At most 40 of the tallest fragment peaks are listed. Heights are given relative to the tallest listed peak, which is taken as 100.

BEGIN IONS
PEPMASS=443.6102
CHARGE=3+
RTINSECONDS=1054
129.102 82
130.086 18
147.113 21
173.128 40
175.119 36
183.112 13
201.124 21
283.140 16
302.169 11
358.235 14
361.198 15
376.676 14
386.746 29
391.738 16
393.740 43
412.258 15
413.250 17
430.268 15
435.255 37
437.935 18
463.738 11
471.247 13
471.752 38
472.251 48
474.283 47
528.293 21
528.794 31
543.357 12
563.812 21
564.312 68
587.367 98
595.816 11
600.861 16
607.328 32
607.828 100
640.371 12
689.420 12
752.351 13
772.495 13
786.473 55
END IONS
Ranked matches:
1. KSITLPDKVTVK - very likely, 90%
Monoisotopic mass: 1327.8075 Da; Precursor error: +1.0 ppm; Backbone bonds with an ion: 5 of 11; Protein's organism: Akkermansia muciniphila; Observed mass: 1327.809 Da
Annotation: 129.102 -> y1-H2O | 786.473 -> y7 | 393.740 -> y7++ | 147.113 -> y1 | 437.935 -> prec-NH3+++ | 130.086 -> y1-NH3 | 600.861 -> y11++ | 430.268 -> b4 | 412.258 -> b4-H2O | 689.420 -> y6 | 543.357 -> b5

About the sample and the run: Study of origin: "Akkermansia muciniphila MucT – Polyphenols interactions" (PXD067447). Organism(s): Akkermansia muciniphila ATCC BAA-835. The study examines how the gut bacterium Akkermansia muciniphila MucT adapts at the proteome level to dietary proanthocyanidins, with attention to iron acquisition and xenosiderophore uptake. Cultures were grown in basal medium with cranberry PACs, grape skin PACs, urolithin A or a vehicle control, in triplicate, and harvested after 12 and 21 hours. The protease used was trypsin. Mass spectrometer Orbitrap Exploris 480, fragmentation HCD.